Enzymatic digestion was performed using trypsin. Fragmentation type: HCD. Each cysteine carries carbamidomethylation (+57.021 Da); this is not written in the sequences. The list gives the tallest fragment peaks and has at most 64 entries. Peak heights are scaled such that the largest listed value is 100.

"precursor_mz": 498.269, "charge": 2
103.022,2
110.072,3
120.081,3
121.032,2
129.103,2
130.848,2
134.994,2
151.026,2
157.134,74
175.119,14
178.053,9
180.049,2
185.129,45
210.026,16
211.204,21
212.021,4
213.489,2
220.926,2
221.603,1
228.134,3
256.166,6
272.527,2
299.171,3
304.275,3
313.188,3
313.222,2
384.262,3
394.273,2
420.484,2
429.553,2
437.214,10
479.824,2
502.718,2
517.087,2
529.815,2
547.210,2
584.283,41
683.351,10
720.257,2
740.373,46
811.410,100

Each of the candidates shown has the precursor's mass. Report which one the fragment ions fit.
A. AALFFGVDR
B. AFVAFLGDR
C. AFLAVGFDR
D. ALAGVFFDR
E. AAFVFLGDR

D, peptide ALAGVFFDR. Ion matches (b and y): 3 for A, 1 for B, 2 for C, 9 for D and 1 for E.

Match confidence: very strong, 99%
Ions assigned:
811.410	y7
157.134	a2
740.373	y6
185.129	b2
584.283	y4
175.119	y1
683.351	y5
437.214	y3
256.166	b3
228.134	int AGV
313.188	b4
120.081	F immonium